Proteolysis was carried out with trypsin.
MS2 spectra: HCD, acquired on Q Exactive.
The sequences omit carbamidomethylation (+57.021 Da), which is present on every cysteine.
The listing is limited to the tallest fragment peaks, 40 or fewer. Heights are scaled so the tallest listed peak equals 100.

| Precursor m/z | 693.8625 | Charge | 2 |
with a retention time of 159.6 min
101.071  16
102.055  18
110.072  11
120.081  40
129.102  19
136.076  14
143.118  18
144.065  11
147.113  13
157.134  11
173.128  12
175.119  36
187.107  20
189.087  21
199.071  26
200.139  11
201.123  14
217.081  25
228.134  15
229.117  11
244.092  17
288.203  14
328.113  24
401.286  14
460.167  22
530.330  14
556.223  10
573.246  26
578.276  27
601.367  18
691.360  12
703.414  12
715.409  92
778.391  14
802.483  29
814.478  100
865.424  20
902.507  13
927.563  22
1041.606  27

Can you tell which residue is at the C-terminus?
Arginine, i.e. R.

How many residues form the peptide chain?
Residue count: 12.

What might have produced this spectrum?
DTENLVNAELLR
P(correct): 99%

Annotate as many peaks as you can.
* 102.055 = immonium E
* 175.119 = y1+
* 189.087 = a2+
* 199.071 = b2-H2O+
* 200.139 = int. NL-CO
* 217.081 = b2+
* 228.134 = int. NL
* 244.092 = int. EN
* 288.203 = y2+
* 328.113 = b3-H2O+
* 401.286 = y3+
* 460.167 = b4+
* 530.330 = y4+
* 556.223 = b5-NH3+
* 573.246 = b5+
* 601.367 = y5+
* 715.409 = y6+
* 814.478 = y7+
* 927.563 = y8+
* 1041.606 = y9+
Apparently also in the isolation window: LLHPELVIDDASSLSDTQK, 3+, precursor 694.36. Ions: y1+ 147.113, y5+ 578.276, y6+ 691.360, b6+ 703.414, y7+ 778.391, b7+ 802.483, y8+ 865.424